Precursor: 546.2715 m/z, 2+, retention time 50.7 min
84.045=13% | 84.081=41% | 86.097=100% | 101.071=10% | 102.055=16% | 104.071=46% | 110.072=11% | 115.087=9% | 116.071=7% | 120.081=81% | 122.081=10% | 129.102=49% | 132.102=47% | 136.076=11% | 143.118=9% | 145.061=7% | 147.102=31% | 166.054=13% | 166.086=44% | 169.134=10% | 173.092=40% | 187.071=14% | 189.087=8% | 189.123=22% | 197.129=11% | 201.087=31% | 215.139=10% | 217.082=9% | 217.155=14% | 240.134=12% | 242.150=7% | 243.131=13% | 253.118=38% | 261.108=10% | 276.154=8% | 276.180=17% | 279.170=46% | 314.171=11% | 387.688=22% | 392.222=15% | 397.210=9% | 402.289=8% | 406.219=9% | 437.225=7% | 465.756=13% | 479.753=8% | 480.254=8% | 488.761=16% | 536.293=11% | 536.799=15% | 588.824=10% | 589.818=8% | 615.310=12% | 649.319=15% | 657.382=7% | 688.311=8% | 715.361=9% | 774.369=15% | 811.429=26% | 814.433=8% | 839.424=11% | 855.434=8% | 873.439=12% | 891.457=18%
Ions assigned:
| m/z | ion |
|---|---|
| 84.045 | imm. E-H2O |
| 84.081 | imm. K-NH3 |
| 86.097 | imm. L/I |
| 102.055 | imm. E |
| 120.081 | imm. F |
| 166.086 | y1 |
| 173.092 | a2 |
| 201.087 | b2 |
| 253.118 | y2 |
| 397.210 | int(PLGE) |
| 437.225 | y8-H2O^2 |
| 649.319 | y6 |
| 811.429 | a8 |
| 839.424 | b8 |
| 873.439 | y8-H2O |
| 891.457 | y8 |
Interpretation: AENKPLGESF
Match confidence: very likely, 90%
Chemical formula: C48H74N12O17
Calculated mass: 1090.5295 Da
Precursor error: -1.0 ppm
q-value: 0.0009
From protein: Synergin gamma (SYNRG, Q9UMZ2)
Location: 549-558
Organism: Homo sapiens
Observed mass: 1090.528 Da

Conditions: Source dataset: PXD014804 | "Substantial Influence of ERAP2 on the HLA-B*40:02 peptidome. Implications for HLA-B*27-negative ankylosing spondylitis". The sample is from Homo sapiens. The peptides were not produced by a protease digestion step. For these measurements the instrument was Q Exactive and fragmentation was done by HCD.